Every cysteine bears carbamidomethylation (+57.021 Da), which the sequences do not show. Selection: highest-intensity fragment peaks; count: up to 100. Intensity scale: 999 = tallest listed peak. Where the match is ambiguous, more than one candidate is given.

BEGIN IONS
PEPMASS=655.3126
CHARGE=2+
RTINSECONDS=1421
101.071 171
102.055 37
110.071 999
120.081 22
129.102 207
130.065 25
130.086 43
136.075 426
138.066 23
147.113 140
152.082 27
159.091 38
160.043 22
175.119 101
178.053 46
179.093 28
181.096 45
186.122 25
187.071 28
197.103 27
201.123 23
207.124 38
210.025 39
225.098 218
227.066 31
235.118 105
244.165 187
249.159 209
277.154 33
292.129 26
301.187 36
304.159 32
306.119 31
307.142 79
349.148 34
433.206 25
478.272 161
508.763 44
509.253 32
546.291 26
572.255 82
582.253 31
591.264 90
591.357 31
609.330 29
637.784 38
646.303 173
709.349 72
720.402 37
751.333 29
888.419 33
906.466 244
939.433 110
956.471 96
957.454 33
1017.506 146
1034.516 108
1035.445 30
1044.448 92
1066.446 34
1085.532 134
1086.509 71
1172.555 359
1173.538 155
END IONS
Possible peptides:
1. HSEAFEALQQK, carrying a sodium ion in place of a proton (+21.982 Da) at an undetermined site (confidence 90%)
From protein: Cytoskeleton-associated protein 4 (CKAP4, Q07065)
Residues: 395-405
Species: Homo sapiens
Peaks accounted for: 147.113 -> y1; 956.471 -> y8; 1085.532 -> y9; 1172.555 -> y10; 225.098 -> b2; 572.255 -> b5; 1035.445 -> b9; 582.253 -> b10++; 129.102 -> y1-H2O; 130.086 -> y1-NH3; 197.103 -> a2; 646.303 -> precursor-H2O++; 101.071 -> immonium Q; 102.055 -> immonium E; 110.071 -> immonium H; 120.081 -> immonium F

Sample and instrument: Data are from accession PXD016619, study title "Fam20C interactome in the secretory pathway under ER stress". The material is from Homo sapiens. Anti-FLAG immunoprecipitation from HepG2 lysates, SDS-PAGE, in-gel trypsin digestion; nano-LC on C18 column, Q Exactive, data-dependent top-20 HCD, positive mode. Sample conditions: strain: HepG2; material: cells; genotype: FLAG-tagged Fam20C overexpression; extract: anti-FLAG immunoprecipitation, in-gel digest. The proteins had been digested by trypsin. Fragmentation by HCD; spectra measured on Q Exactive.